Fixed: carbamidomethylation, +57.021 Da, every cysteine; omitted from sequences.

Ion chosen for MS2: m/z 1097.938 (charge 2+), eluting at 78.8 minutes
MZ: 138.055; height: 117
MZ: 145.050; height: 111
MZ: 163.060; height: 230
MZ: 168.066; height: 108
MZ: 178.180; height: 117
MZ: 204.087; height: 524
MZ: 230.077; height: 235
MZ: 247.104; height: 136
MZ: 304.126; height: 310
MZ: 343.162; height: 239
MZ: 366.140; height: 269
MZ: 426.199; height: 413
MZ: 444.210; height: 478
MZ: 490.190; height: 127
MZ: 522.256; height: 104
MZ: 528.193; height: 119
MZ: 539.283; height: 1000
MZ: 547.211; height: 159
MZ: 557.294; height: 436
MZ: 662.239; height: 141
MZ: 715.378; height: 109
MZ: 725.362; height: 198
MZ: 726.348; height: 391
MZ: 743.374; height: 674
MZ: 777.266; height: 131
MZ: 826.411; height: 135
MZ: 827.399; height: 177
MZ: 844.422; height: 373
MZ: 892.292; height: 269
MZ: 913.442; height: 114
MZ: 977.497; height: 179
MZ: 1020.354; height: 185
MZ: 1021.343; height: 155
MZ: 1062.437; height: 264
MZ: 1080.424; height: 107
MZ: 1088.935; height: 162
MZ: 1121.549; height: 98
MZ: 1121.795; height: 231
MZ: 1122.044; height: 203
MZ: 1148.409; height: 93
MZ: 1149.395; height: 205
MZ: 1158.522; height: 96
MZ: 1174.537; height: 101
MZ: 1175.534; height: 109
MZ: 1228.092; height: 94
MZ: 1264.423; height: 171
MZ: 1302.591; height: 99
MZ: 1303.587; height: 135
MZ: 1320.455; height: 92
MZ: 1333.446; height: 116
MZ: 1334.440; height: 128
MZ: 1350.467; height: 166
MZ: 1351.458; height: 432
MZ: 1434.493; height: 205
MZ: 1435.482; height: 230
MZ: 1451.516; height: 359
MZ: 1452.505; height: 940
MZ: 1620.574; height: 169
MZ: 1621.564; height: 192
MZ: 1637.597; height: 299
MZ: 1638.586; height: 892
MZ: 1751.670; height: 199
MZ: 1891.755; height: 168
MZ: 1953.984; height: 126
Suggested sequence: DNLTLWTSDQQ(+0.98)DDDGGEGNN
Match confidence: possible, 55%
Also possible: DNLTLWTSDQ(+0.98)QDDDGGEGNN (possible, 40%)
The site of the modification is ambiguous.
Neutral mass: 2193.861 Da
Peak labels (top candidate): 230.08 b2, 247.10 y2, 304.13 y3, 343.16 b3, 426.20 b4-H2O, 444.21 b4, 490.19 y5, 539.28 b5-H2O, 547.21 y6, 557.29 b5, 662.24 y7, 715.38 a6, 725.36 b6-H2O, 726.35 b6-NH3, 743.37 b6, 777.27 y8, 826.41 b7-H2O, 827.40 b7-NH3, 844.42 b7, 892.29 y9, 913.44 b8-H2O, 1021.34 y10, 1088.94 p-H2O++, 1149.40 y11, 1174.54 b10, 1175.53 b10 iso1, 1264.42 y12, 1303.59 b11, 1333.45 y13-H2O, 1334.44 y13-H2O iso1, 1351.46 y13, 1434.49 y14-H2O, 1435.48 y14-NH3, 1452.51 y14, 1620.57 y15-H2O, 1621.56 y15-NH3, 1638.59 y15, 1751.67 y16, 1891.76 b17

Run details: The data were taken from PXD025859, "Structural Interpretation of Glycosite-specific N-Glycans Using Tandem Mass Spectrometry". Conditions of this sample: organism: Mus musculus; material: brain; treatment: hexosaminidase. Digestion enzyme: trypsin. Setup: Orbitrap Fusion Lumos, HCD.